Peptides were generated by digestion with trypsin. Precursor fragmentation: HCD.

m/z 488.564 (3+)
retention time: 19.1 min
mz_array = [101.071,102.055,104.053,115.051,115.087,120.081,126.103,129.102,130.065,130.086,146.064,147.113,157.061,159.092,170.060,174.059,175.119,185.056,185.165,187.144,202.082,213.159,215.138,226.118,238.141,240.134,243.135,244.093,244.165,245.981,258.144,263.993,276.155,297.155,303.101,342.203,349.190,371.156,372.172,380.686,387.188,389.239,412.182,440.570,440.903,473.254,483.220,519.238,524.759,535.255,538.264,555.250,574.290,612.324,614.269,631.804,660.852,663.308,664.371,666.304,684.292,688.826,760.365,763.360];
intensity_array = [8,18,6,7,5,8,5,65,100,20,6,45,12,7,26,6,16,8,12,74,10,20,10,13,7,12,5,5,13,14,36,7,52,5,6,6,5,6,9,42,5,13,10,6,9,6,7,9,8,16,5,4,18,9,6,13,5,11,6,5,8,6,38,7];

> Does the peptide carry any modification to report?
No reportable modification.

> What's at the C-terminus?
K = lysine.

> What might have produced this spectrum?
SNDVREPFNEEK
Confidence: 99%

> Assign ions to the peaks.
147.11: y1
276.16: y2
519.24: y4
666.30: y5
763.36: y6
524.76: y8++
574.29: y9++
631.80: y10++
688.83: y11++
202.08: b2
129.10: y1-H2O
130.09: y1-NH3
258.14: y2-H2O
387.19: y3-H2O
185.06: b2-NH3
555.25: b5-NH3
684.29: b6-NH3
102.06: imm(E)
120.08: imm(F)

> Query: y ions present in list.
y1, y2, y4, y5, y6, y8, y9, y10 and y11.

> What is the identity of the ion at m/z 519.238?
The m/z 519.238 peak is y4, meaning the last 4 residues (NEEK), charge 1+.